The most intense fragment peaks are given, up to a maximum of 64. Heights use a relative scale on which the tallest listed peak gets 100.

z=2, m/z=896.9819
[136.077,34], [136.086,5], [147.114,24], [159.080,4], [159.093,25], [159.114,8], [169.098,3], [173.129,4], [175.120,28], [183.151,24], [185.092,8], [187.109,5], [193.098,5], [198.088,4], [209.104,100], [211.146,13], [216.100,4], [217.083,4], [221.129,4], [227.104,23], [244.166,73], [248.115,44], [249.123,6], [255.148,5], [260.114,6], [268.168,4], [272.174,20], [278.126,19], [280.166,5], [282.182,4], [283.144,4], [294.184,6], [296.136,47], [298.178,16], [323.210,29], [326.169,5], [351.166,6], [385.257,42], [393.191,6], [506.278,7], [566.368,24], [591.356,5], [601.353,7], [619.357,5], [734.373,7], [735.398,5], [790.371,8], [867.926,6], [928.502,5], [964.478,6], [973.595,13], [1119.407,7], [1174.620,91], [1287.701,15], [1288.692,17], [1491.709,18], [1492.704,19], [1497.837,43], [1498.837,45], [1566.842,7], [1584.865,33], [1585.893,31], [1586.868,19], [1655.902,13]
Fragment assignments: 175.120: y(1); 183.151: int. PI-CO; 185.092: int. SP; 209.104: b(2); 211.146: int. PI; 255.148: y(2)-NH3; 272.174: y(2); 278.126: b(3)-H2O; 280.166: int. SPI-H2O; 296.136: b(3); 298.178: int. SPI; 385.257: y(3); 393.191: b(4); 506.278: b(5); 601.353: b(6)-H2O; 619.357: b(6); 964.478: y(8); 1174.620: y(10); 1287.701: y(11); 1497.837: y(13); 1498.837: y(13) M+1; 1566.842: y(14)-H2O; 1584.865: y(14); 1655.902: y(15)
Interpretation: HASPILPITEFSDIPR [0.99]
Chemical formula: C82H129N21O24; Calculated monoisotopic mass: 1791.9519 Da; Bond coverage: 10 of 15; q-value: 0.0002; Protein: Lamina-associated polypeptide 2, isoforms beta/gamma (TMPO, P42167); Location: 304-319; Organism: Homo sapiens; Order not fixed by the main ion series: P7-I8, T9-D13

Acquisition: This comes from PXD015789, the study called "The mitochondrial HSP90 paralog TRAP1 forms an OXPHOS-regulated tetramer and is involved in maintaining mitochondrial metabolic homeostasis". Derived from Homo sapiens. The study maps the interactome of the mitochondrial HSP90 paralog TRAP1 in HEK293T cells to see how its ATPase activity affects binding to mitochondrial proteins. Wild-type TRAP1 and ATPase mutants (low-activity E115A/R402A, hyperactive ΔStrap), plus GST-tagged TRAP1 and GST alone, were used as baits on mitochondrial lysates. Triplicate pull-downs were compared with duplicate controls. Sample details: strain: HEK293T; material: mitochondrial lysate pull-down; treatment: bait: TRAP1 wild type. Proteolytic enzyme: trypsin. Instrument used: Q Exactive. Fragmentation used: HCD.